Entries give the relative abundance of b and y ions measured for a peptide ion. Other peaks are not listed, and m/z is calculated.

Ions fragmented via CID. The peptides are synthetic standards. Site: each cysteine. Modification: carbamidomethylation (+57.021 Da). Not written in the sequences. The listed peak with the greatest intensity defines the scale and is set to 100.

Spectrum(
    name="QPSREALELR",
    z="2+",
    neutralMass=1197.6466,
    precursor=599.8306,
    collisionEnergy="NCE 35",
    Mz=[1070.595,1024.542,973.543,911.458,886.510,782.416,730.409,669.331,601.367,535.801,530.330,512.775,487.275,469.252,456.233,443.759,417.246,335.169,313.151,301.187,288.203,226.119,175.119],
    rel_int=[1,10,2,80,1,3,9,2,1,8,6,3,16,2,1,3,4,1,1,1,100,2,6],
    ann=["y9","b9","y8","b8","y7","b7","y6","b6","y5","y9++","y4","b9++","y8++","b4","b8++","y7++","y3","b6++","b3","y5++","y2","b2","y1"]
)

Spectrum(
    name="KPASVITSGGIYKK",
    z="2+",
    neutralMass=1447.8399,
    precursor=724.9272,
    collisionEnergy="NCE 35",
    Mz=[1320.752,1302.742,1223.699,1174.647,1152.662,1065.630,1011.583,966.562,898.499,853.478,841.478,784.456,752.430,697.424,665.398,660.880,651.874,612.353,608.377,596.377,576.835,551.355,533.319,506.295,483.785,483.293,438.271,427.243,421.243,384.224,349.216,297.192,275.208,226.155],
    rel_int=[11,13,12,25,16,9,22,27,3,18,1,6,9,85,9,100,26,9,4,25,6,5,9,2,8,8,8,1,3,3,3,1,3,4],
    ann=["y13","b13","y12","b12","y11","y10","b11","y9","b10","y8","b9","b8","y7","b7","y6","y13++","b13++","y12++","y5","b6","y11++","y4","y10++","b11++","y9++","b5","y3","y8++","b9++","b4","b7++","b3","y2","b2"]
)

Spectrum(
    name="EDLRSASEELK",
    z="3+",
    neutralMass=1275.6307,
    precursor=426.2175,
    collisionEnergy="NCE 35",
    Mz=[888.406,763.383,759.363,676.351,672.331,605.314,601.294,574.301,518.282,516.788,509.228,460.246,389.239,382.195,380.185,358.161,338.679,336.669,303.161,301.151,260.197,259.645,257.635,245.077,195.123,147.113],
    rel_int=[1,2,1,2,1,100,1,2,11,5,2,5,5,1,1,1,1,1,19,1,4,1,1,1,1,1],
    ann=["b8","y7","b7","y6","b6","y5","b5","y10++","y4","y9++","b9++","y8++","y3","y7++","b7++","b3","y6++","b6++","y5++","b5++","y2","y4++","b4++","b2","y3++","y1"]
)

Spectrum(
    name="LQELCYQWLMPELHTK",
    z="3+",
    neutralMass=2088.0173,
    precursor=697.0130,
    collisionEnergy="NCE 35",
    Mz=[1591.728,1445.725,1365.633,1282.661,1234.593,1154.603,1121.508,988.474,971.963,968.523,935.429,921.439,859.923,855.439,807.371,803.381,724.399,723.366,644.307,641.834,627.346,577.805,498.303,484.765,484.277,428.223,385.219,371.193,362.703,314.177,248.160,242.150],
    rel_int=[1,1,4,1,11,6,23,10,3,15,15,1,53,38,3,34,100,6,8,3,3,4,4,8,8,7,3,11,10,1,1,18],
    ann=["b12","y11","b10","y10","b9","y9","b8","y15++","b15++","y8","b7","b14++","y13++","y7","b6","y12++","y6","y11++","b5","y10++","y5","y9++","y4","y8++","b4","y7++","y3","b3","y6++","y5++","y2","b2"]
)

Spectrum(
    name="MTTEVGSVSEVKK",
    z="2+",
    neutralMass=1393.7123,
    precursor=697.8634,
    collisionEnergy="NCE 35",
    Mz=[1263.679,1248.614,1162.631,1120.519,1061.584,1021.451,932.541,892.408,833.473,805.376,776.451,706.308,689.419,632.343,619.276,590.351,581.819,562.254,531.295,503.319,466.774,463.186,417.240,374.276,345.213,334.143,275.208,233.095],
    rel_int=[3,3,15,3,12,1,41,1,100,2,14,1,16,17,1,16,35,6,3,4,8,11,2,4,1,3,5,2],
    ann=["y12","b12","y11","b11","y10","b10","y9","b9","y8","b8","y7","b7","y6","y12++","b6","y5","y11++","b5","y10++","y4","y9++","b4","y8++","y3","y6++","b3","y2","b2"]
)

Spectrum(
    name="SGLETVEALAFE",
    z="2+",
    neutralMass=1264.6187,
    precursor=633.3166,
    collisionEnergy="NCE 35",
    Mz=[1121.573,1118.573,1008.488,971.504,900.467,879.446,787.383,778.398,716.346,679.330,587.304,550.287,488.235,479.250,387.187,366.166,295.129,258.145],
    rel_int=[1,21,2,39,100,7,15,8,18,33,25,24,7,18,4,51,33,1],
    ann=["y10","b11","y9","b10","b9","y8","b8","y7","b7","y6","b6","y5","b5","y4","b4","y3","y2","b3"]
)

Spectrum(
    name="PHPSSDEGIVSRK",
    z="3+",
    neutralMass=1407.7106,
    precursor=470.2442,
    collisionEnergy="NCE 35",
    Mz=[1077.553,990.521,920.411,903.489,807.327,788.462,750.305,659.420,656.336,631.810,621.263,602.398,587.807,553.759,539.280,510.243,506.236,495.764,489.314,460.709,452.248,419.204,404.167,394.735,390.246,375.656,332.172,330.214,311.135,303.214,301.703,245.161,235.119,210.106,147.113],
    rel_int=[1,1,1,1,1,1,1,1,2,1,1,1,100,1,1,1,1,1,3,6,3,1,1,3,1,1,1,1,1,1,1,1,20,1,1],
    ann=["y10","y9","b9","y8","b8","y7","b7","y6","y12++","b12++","b6","y5","y11++","b11++","y10++","b10++","b5","y9++","y4","b9++","y8++","b4","b8++","y7++","y3","b7++","b3","y6++","b6++","y2","y5++","y4++","b2","b4++","y1"]
)